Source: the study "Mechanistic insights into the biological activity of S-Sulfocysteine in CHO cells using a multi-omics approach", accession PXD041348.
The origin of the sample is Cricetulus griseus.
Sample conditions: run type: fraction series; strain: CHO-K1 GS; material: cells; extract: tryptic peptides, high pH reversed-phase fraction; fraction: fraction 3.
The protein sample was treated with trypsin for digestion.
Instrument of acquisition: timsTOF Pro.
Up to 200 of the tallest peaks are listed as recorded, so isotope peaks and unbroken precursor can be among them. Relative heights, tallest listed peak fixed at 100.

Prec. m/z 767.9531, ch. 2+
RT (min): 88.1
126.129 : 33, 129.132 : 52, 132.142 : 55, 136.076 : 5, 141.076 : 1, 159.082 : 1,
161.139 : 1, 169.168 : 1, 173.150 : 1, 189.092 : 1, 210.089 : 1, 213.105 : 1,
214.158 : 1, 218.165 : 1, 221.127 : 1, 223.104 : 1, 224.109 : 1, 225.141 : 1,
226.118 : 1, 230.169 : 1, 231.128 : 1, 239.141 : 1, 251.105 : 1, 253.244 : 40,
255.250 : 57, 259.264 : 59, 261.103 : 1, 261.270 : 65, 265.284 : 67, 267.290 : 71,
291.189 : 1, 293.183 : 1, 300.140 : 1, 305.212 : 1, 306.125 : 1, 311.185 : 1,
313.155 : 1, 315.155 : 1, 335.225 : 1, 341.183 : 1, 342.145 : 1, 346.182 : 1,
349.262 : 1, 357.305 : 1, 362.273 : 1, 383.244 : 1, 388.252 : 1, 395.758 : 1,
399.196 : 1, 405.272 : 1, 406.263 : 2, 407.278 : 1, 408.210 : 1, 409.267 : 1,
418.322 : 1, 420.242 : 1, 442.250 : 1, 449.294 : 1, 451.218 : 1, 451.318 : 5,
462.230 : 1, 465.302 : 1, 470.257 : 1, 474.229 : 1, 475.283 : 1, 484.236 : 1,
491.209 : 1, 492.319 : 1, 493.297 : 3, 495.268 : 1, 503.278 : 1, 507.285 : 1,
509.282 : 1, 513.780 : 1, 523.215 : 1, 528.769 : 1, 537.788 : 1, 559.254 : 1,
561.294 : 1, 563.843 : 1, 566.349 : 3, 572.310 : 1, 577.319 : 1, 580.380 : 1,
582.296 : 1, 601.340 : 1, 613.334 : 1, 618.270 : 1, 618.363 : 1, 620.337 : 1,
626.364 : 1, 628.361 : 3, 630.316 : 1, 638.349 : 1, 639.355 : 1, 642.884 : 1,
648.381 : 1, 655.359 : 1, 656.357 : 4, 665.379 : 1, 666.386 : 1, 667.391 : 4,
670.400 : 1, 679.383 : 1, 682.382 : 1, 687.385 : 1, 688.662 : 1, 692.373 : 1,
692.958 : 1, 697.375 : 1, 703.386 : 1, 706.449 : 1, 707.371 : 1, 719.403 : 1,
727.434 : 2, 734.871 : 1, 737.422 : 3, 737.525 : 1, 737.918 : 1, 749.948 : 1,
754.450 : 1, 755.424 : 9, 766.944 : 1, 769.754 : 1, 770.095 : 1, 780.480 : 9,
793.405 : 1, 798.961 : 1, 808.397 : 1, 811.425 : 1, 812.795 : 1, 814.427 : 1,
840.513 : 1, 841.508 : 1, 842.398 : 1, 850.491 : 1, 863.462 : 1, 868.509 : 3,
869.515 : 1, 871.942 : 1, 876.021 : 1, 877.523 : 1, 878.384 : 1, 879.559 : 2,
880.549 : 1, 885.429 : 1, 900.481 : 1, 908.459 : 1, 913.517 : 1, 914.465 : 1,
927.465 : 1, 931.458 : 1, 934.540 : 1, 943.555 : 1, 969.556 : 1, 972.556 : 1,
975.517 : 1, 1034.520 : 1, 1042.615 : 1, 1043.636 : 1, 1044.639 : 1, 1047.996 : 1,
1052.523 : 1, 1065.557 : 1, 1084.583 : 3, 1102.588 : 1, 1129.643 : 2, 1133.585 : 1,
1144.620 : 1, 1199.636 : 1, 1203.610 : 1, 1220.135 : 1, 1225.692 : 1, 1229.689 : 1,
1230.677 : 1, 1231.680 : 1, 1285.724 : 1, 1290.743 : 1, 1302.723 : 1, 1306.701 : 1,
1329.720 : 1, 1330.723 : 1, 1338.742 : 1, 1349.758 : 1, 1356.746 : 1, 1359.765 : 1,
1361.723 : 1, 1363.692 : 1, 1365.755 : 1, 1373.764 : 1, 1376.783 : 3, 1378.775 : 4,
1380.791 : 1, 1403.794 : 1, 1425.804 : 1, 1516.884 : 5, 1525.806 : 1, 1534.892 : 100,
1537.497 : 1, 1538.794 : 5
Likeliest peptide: [+304.2071]-TSYVLTDK[+304.2071]
Probability: 90%
Chemical formula: C57[13C]14H117N11[15N]4O21; Error: +1.1 ppm; Observed mass: 1533.892 Da; Residues the ladder does not order: none
Ions assigned:
  126.13 reporter
  129.13 reporter
  132.14 reporter
  136.08 immonium Y
  305.21 cleaved tag
  406.26 b1+
  451.32 y1+
  465.30 a2+
  475.28 b2-H2O+
  493.30 b2+
  566.35 y2+
  628.36 a3+
  638.35 b3-H2O+
  639.36 b3-H2O+ isotope
  656.36 b3+
  667.39 y3+
  727.43 a4+
  737.42 b4-H2O+
  755.42 b4+
  780.48 y4+
  840.51 a5+
  850.49 b5-H2O+
  868.51 b5+
  869.52 b5+ isotope
  879.56 y5+
  969.56 b6+
  1042.62 y6+
  1084.58 b7+
  1129.64 y7+
  1534.89 parent+